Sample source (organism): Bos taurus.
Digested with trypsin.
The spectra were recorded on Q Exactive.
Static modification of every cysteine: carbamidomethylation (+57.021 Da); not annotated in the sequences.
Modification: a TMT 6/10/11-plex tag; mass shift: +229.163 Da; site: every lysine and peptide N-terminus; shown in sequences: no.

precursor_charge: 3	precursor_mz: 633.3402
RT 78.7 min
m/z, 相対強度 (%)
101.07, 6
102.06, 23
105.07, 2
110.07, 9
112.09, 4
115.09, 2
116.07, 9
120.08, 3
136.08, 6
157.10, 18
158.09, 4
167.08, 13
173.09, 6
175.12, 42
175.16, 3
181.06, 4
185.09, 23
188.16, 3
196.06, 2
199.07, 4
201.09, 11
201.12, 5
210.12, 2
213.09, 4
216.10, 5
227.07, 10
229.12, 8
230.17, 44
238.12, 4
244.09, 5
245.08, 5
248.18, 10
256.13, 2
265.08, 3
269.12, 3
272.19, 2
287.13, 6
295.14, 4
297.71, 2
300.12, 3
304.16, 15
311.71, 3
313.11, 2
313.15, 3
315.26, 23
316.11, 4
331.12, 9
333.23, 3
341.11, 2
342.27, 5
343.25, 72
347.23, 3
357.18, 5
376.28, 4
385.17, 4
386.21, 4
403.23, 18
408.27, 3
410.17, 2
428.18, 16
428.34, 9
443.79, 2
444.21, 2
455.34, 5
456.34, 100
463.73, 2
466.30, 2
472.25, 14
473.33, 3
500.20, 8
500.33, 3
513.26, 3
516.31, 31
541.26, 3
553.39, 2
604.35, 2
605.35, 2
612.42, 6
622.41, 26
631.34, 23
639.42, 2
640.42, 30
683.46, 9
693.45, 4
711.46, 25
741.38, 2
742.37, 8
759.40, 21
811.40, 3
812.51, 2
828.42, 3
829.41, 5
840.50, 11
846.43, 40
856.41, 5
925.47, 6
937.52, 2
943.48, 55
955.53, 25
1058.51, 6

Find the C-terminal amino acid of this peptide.
Arginine, symbol R.

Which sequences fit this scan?
IIPSAEDPSQDIVER
Est. probability: 99%

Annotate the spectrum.
Q immonium = 101.07 | E immonium = 102.06 | R-NH3 immonium = 112.09 | internal PS-CO = 157.10 | y1-NH3 = 158.09 | internal PS-H2O = 167.08 | internal AE-CO = 173.09 | y1 = 175.12 | internal PS = 185.09 | internal AE = 201.09 | internal DI-CO = 201.12 | internal DP = 213.09 | internal SQ = 216.10 | internal ED-H2O = 227.07 | internal DI = 229.12 | whole tag = 230.17 | internal PSA-H2O = 238.12 | internal QD = 244.09 | internal ED = 245.08 | internal PSA = 256.13 | y2-NH3 = 287.13 | internal PSQ-H2O = 295.14 | internal DPS = 300.12 | y2 = 304.16 | internal SQD-H2O = 313.11 | internal PSQ = 313.15 | a1 = 315.26 | internal AED = 316.11 | internal SQD = 331.12 | b1 = 343.25 | internal QDI = 357.18 | internal PSAE = 385.17 | y3-NH3 = 386.21 | y3 = 403.23 | internal DPSQ = 428.18 | a2 = 428.34 | internal SQDI = 444.21 | b2 = 456.34 | y8-NH3^2+ = 463.73 | y8^2+ = 472.25 | internal PSAED = 500.20 | y4 = 516.31 | internal PSQDI = 541.26 | b3 = 553.39 | a4 = 612.42 | b4-H2O = 622.41 | y5 = 631.34 | b4 = 640.42 | a5 = 683.46 | b5-H2O = 693.45 | b5 = 711.46 | y6-H2O = 741.38 | y6-NH3 = 742.37 | y6 = 759.40 | a6 = 812.51 | y7-H2O = 828.42 | y7-NH3 = 829.41 | b6 = 840.50 | y7 = 846.43 | y8-H2O = 925.47 | b7-H2O = 937.52 | y8 = 943.48 | b7 = 955.53 | y9 = 1058.51

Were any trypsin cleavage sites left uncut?
None were missed.

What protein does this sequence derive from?
Joining chain of multimeric IgA and IgM (JCHAIN, A0AAA9SFD8), residues 101 to 115.